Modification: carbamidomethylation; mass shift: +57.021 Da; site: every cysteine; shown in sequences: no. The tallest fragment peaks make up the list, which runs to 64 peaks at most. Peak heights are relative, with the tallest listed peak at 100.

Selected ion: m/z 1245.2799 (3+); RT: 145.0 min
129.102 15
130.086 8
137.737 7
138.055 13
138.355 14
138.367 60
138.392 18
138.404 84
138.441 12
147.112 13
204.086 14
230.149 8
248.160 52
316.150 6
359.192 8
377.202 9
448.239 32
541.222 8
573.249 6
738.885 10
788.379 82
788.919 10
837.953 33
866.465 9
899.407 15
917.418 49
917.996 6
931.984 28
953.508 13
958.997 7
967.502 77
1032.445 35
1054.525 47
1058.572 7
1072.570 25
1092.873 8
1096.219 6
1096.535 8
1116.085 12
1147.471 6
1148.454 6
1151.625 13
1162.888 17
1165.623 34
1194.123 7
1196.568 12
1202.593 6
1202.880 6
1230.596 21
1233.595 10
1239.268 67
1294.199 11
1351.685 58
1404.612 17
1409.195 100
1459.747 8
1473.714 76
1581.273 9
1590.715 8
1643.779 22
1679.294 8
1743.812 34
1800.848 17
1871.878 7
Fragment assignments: 129.102 = y1-H2O, 130.086 = y1-NH3, 147.112 = y1, 230.149 = y2-H2O, 248.160 = y2, 316.150 = internal-SLD, 359.192 = y3-H2O, 377.202 = y3, 448.239 = y4, 541.222 = internal-PGGEAE, 573.249 = b5, 738.885 = b13^2+, 788.379 = y8, 837.953 = b15^2+, 866.465 = b16^2+, 899.407 = y9-H2O, 917.418 = y9, 931.984 = b17^2+, 958.997 = b18-NH3^2+, 967.502 = b18^2+, 1032.445 = y10, 1072.570 = b20^2+, 1116.085 = b21^2+, 1147.471 = y11, 1165.623 = b22^2+, 1194.123 = b23^2+, 1294.199 = b25^2+, 1404.612 = y14, 1459.747 = b13-NH3, 1590.715 = y16, 1800.848 = y18, 1871.878 = y19
Best match: TNLEDVGRRLGQHVVGMAPLSVGSLDDEPGGEAETK
Chance of being right: 99%
Runners-up: none found
Modified residues: none
Calculated mass: 3732.8377 Da
Bonds covered: 18 of 35

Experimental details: organism=Homo sapiens. Protein cleavage by trypsin. Fragmentation technique: HCD.